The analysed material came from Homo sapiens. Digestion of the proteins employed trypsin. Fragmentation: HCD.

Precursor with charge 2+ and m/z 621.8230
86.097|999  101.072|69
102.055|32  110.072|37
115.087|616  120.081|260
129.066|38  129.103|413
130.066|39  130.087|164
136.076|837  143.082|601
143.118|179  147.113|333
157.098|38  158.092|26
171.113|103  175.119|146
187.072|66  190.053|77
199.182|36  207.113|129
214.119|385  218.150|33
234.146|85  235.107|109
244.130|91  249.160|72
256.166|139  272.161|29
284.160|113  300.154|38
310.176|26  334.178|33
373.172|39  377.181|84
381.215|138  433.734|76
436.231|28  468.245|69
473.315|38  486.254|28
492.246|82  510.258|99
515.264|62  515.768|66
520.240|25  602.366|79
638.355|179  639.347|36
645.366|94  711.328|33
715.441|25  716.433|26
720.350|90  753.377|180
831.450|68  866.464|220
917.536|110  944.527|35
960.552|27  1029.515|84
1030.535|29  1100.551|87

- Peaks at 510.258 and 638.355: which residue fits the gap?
  Difference 128.097, in line with lysine (K) (residue mass 128.095).

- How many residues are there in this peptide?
  Number of residues: 10.

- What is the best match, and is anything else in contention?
  1. (carb)-VAYLDKEFSK	99%

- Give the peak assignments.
  86.097,L/I immonium
102.055,E immonium
115.087,a1
120.081,F immonium
129.103,y1-H2O
130.087,y1-NH3
136.076,Y immonium
143.082,b1
147.113,y1
207.113,internal-AY-CO
214.119,b2
234.146,y2
235.107,internal-AY
244.130,internal-DK
373.172,internal-DKE
377.181,b3
381.215,y3
433.734,y7++
486.254,internal-LDKE
492.246,y4-H2O
510.258,y4
515.264,y8++
515.768,y8++ isotope
520.240,internal-DKEF
638.355,y5
753.377,y6
866.464,y7
1029.515,y8
1100.551,y9

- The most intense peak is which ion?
  The ion at m/z 86.097 is L/I immonium, corresponding to the immonium ion of leucine or isoleucine.

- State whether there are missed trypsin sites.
  Number missed: 1, directly after K6.

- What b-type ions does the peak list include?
  b1, b2 and b3.